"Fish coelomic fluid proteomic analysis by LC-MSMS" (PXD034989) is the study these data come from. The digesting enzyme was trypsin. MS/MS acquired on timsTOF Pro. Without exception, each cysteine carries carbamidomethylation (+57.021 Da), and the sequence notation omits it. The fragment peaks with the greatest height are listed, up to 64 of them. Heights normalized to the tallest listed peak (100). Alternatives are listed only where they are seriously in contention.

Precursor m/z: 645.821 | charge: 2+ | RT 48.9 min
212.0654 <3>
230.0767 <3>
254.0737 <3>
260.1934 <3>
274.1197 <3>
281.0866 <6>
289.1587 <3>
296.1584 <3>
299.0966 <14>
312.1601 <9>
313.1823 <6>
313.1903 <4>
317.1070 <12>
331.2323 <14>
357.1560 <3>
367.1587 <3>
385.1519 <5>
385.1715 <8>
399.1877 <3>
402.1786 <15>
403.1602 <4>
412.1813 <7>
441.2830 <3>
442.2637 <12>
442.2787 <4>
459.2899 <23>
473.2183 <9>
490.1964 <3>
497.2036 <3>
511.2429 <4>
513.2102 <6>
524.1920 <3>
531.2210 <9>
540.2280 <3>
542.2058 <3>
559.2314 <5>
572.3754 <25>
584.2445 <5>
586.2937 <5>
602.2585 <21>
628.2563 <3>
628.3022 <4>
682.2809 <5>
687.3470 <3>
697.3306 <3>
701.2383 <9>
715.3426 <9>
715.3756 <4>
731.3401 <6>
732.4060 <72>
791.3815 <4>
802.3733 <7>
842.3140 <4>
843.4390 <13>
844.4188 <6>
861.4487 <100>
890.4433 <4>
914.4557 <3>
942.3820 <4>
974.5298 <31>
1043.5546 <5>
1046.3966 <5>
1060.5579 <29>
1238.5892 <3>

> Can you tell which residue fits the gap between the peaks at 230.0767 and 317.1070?
The peaks are 87.0303 apart, matching serine (S) with residue mass 87.0320.

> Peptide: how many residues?
Its length is 11 residues.

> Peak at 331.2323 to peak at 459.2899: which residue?
The two peaks differ by 128.0576; this matches glutamine (Q), residue mass 128.0586.

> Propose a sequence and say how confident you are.
DNSLECIQAIK, firm, 99%

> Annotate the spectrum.
260.1934 y_2 +IK
331.2323 y_3 +A
459.2899 y_4 +Q
572.3754 y_5 +I
732.4060 y_6 +C
861.4487 y_7 +E
974.5298 y_8 +L
230.0767 b_2 +DN
317.1070 b_3 +S
559.2314 b_5 +LE
441.2830 y_4-H2O
442.2637 y_4-NH3
715.3756 y_6-NH3
843.4390 y_7-H2O
844.4188 y_7-NH3
1043.5546 y_9-H2O
212.0654 b_2-H2O
299.0966 b_3-H2O
412.1813 b_4-H2O
542.2058 b_5-NH3
942.3820 b_8-H2O
274.1197 int CI
385.1519 int LEC-H2O
402.1786 int CIQ
403.1602 int LEC
473.2183 int CIQA
490.1964 int SLEC
531.2210 int ECIQ

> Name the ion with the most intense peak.
The ion at m/z 861.4487 is y_7, corresponding to the last 7 residues (ECIQAIK), charge 1+.

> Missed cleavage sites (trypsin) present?
Zero.

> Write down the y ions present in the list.
y2, y3, y4, y5, y6, y7 and y8.